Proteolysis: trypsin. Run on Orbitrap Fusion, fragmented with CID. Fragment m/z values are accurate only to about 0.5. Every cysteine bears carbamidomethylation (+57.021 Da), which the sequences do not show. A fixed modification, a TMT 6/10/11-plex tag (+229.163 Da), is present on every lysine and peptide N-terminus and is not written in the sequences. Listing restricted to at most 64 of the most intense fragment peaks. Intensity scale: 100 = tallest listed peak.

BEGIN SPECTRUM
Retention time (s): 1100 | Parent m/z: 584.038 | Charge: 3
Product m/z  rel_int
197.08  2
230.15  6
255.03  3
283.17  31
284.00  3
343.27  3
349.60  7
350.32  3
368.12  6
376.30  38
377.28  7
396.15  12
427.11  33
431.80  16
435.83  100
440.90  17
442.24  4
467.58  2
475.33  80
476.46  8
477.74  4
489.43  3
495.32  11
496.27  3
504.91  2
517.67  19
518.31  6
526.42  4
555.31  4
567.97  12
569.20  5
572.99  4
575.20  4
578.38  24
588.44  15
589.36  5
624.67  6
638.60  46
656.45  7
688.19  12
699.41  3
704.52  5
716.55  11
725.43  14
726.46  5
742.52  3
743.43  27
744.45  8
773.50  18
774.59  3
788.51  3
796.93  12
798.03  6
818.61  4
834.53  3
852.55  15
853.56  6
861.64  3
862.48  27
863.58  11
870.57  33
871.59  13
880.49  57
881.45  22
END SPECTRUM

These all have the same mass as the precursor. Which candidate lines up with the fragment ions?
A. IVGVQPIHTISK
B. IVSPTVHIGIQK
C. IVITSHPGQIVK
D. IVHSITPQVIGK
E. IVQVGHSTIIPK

IVITSHPGQIVK, option C. Matched fragment ions of the b and y series: 6 for A, 5 for B, 19 for C, 11 for D and 12 for E.

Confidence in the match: almost certain, 99%
Peak assignments: 343.27: b1+, 376.30: y1+, 377.28: y1+ iso1, 431.80: b6-H2O++, 435.83: y6++, 440.90: b6++, 442.24: b2+, 475.33: y2+, 476.46: y2+ iso1, 489.43: b7++, 517.67: b8++, 555.31: b3+, 578.38: parent-H2O+++, 588.44: y3+, 638.60: b10++, 656.45: b4+, 688.19: b11++, 699.41: y4-NH3+, 704.52: y11++, 716.55: y4+, 725.43: b5-H2O+, 726.46: b5-H2O+ iso1, 743.43: b5+, 744.45: b5+ iso1, 773.50: y5+, 774.59: y5+ iso1, 862.48: b6-H2O+, 863.58: b6-H2O+ iso1, 870.57: y6+, 871.59: y6+ iso1, 880.49: b6+, 881.45: b6+ iso1